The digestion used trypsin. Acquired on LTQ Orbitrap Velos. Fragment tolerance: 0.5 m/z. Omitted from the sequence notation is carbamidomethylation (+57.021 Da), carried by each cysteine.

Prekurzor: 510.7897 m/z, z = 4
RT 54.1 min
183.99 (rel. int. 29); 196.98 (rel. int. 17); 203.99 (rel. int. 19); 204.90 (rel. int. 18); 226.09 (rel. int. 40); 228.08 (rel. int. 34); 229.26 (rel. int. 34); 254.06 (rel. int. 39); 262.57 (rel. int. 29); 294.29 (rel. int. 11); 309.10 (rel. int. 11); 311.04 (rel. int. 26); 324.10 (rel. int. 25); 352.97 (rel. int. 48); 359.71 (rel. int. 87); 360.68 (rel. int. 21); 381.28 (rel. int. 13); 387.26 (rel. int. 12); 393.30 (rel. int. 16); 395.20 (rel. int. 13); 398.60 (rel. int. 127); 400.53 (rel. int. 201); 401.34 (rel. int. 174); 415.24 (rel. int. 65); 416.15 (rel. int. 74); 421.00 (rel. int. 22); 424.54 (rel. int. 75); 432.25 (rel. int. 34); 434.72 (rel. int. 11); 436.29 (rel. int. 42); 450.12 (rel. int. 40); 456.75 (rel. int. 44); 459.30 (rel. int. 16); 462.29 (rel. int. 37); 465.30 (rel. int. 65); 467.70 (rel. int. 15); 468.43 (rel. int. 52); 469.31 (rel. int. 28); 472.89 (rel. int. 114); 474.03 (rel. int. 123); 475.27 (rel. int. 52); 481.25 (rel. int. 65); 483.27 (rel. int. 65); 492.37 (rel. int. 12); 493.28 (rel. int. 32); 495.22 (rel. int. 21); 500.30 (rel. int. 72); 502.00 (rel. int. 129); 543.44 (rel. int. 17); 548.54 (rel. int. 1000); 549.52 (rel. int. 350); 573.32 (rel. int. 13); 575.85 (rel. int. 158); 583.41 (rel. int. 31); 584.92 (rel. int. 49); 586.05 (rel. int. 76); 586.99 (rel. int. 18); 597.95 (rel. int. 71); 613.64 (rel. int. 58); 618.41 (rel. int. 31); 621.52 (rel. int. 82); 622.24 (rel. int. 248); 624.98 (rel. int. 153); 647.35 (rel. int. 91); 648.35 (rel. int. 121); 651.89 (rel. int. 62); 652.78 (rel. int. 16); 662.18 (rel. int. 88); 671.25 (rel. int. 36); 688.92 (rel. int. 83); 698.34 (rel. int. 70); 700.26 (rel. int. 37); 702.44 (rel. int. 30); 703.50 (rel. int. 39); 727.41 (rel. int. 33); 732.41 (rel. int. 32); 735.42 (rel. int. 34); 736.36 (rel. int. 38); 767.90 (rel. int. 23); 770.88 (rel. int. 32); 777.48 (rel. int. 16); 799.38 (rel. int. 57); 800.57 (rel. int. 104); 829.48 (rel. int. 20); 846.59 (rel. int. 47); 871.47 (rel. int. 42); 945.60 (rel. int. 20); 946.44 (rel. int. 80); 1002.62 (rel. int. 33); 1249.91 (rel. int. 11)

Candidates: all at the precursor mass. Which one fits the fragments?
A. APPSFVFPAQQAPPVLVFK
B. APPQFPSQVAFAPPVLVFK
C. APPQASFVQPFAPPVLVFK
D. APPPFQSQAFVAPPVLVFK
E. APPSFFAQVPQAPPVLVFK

The answer is E. Matching b and y ions: 11 for A, 7 for B, 10 for C, 7 for D and 16 for E.

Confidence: secure, 99%
Identified fragments: 359.71: b7++; 400.53: y7++; 500.30: b5; 548.54: y10++; 597.95: y11++; 621.52: b12++; 647.35: b6; 662.18: y12++; 702.44: y6; 767.90: b15++; 770.88: y14++; 799.38: y7; 846.59: b8; 945.60: b9